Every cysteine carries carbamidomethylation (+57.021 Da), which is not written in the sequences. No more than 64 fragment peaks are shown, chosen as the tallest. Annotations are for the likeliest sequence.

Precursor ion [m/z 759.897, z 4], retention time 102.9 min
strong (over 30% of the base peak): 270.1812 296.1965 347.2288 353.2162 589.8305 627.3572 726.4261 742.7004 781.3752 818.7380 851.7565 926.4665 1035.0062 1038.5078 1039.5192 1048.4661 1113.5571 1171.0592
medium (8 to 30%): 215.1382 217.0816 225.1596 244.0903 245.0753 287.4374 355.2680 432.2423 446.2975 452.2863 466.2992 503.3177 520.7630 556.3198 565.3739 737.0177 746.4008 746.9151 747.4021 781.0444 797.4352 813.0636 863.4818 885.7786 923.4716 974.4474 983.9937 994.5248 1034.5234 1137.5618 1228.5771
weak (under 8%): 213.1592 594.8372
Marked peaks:
556.3198	y5
627.3572	y6 +A
726.4261	y7 +V
863.4818	y8 +H
432.2423	y8++
994.5248	y9 +M
589.8305	y11++ +IA
746.9151	y14++ +AKD
797.4352	y15++ +T
926.4665	y17++ +EE
983.9937	y18++ +D
1034.5234	y19++ +T
1113.5571	y21++ +GT
742.7004	y21+++
1171.0592	y22++ +N[Deamidated]
781.0444	y22+++
818.7380	y23+++ +L
851.7565	y24+++ +V
270.1812	b3 +IGV
466.2992	b5-H2O
565.3739	b6-H2O
213.1592	VL internal
215.1382	LT internal
217.0816	TD internal
245.0753	DE internal
781.3752	y22+++ M+1
ID: IGVLTVLN[Deamidated]GTTDEETAKDIAMHVAAVNPR [95%]
Modifications: deamidation on N8; Chemical formula: C130H218N36O45S; Backbone bonds with an ion: 16 of 28; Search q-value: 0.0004; From protein: Elongation factor Ts (tsf, P80700); Position in protein: 162-190; Species: Bacillus subtilis; Precursor neutral mass: 3035.559 Da; Residues whose order the peaks leave open: I1-V3, L4-T5, G9-T10, A16-D18, I19-A20, A25-R29

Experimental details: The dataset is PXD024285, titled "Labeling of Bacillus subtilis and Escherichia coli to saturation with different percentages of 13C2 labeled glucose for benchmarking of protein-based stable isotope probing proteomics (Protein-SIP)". The study's record names Escherichia coli and Bacillus subtilis subsp. subtilis 6051-HGW. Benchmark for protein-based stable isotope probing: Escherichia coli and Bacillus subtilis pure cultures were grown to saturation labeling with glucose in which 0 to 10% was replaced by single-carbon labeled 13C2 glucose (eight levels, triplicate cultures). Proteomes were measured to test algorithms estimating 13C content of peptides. The protein sample was treated with trypsin for digestion. Instrument: Q Exactive Plus (fragmentation by HCD).